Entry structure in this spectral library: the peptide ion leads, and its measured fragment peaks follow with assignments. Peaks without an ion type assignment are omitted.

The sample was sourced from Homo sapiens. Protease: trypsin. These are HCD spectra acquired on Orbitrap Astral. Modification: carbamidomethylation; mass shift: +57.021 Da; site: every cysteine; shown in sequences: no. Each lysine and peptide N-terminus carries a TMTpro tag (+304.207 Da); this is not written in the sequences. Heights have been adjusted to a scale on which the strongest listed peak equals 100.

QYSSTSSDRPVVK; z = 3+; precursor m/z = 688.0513
305.215(74) = intact tag
405.276(18) = a1
433.273(88) = b1
451.319(51) = y1
451.808(100) = y5²⁺
550.386(27) = y2
568.339(18) = a2
658.823(54) = b9²⁺
683.372(17) = b3
690.393(19) = y10²⁺
733.906(25) = y11²⁺
746.511(57) = y4
815.437(37) = y12²⁺
902.609(18) = y5
1160.535(21) = b8
1629.869(29) = y12
Match probability: 0.99

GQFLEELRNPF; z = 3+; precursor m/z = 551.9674
120.081(100) = immonium F
166.087(13) = y1
305.214(18) = intact tag
362.234(17) = b1
462.298(13) = a2
490.293(85) = b2
533.282(48) = y4
609.366(43) = a3
637.366(61) = b3
639.357(11) = b8²⁺
646.364(31) = y5
775.419(14) = y6
904.457(32) = y7
Match probability: 0.99

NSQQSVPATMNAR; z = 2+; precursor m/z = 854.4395
175.119(85) = y1
229.129(44) = y2-NH3
246.154(51) = y2
419.259(45) = b1
474.210(42) = y4-NH3
506.288(41) = b2
575.260(40) = y5-NH3
743.347(91) = y7-NH3
760.382(81) = y7
849.435(100) = b5
931.489(49) = b6-NH3
Match probability: 0.99